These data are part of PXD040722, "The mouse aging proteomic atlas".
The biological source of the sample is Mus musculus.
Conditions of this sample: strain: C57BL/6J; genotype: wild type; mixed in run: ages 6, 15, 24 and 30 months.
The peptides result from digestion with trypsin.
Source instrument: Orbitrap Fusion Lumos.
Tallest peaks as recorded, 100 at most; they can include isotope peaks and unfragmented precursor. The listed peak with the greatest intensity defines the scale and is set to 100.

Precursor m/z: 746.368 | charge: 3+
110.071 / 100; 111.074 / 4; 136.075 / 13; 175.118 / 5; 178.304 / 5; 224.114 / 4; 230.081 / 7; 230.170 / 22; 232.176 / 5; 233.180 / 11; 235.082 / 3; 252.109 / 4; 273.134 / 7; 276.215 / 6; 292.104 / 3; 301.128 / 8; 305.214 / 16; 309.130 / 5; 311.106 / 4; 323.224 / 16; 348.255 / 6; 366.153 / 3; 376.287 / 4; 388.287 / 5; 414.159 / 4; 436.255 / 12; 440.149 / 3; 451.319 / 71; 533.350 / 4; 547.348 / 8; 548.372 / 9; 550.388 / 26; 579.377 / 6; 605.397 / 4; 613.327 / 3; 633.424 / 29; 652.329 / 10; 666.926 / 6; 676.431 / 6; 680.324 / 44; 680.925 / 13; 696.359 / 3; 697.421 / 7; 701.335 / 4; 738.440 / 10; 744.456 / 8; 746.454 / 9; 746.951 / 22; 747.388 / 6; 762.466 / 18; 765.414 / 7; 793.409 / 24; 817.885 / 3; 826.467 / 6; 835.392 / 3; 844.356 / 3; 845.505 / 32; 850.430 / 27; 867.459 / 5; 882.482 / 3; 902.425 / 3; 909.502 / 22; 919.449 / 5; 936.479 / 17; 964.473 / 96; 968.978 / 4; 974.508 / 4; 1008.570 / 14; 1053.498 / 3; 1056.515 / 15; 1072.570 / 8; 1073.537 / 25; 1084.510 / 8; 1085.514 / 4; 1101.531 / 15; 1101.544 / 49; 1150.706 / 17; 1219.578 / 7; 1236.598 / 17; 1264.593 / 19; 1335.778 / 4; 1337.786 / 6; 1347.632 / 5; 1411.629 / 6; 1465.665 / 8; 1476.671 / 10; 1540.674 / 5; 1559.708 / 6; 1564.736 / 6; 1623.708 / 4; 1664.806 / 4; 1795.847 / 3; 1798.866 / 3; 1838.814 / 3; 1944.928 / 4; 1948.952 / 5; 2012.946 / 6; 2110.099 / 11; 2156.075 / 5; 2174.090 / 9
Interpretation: (+304.21)-MDEIGNHYM(+15.99)EM(+15.99)VK(+304.21) [99%]
Cleavages seen: 11 of 12
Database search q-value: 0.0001
Protein match: Protein POF1B (Pof1b, Q8K4L4)
Location: 451-463
Measured neutral mass: 2236.082 Da
Assignments:
y1+: 451.319
y2+: 550.388
y3+: 697.421
y4+: 826.467
b1+: 436.255
b3+: 680.324
b4+: 793.409
b5+: 850.430
b6+: 964.473
b7+: 1101.531
b8+: 1264.593
b9+: 1411.629
b10+: 1540.674
b11++: 844.356
y3-CH4SO+: 633.424
y4-CH4SO+: 762.466
y5-CH4SO+: 909.502
y6-CH4SO+: 1072.570
y11-NH3++: 835.392
b7-NH3+: 1084.510
b9-CH4SO+: 1347.632
b10-CH4SO+: 1476.671
b11-CH4SO+: 1623.708
a3+: 652.329
a4+: 765.414
a6+: 936.479
a7+: 1073.537
a8+: 1236.598
internal-NH-CO: 224.114
internal-NH: 252.109
internal-HY-CO: 273.134
internal-HY: 301.128
internal-GNH: 309.130
internal-YM(+15.99): 311.106
internal-YM(+15.99)E: 440.149
Imm-H: 110.071
Imm-Y: 136.075
whole tag: 305.214
Imm-H isotope: 111.074
b7-NH3+ isotope: 1085.514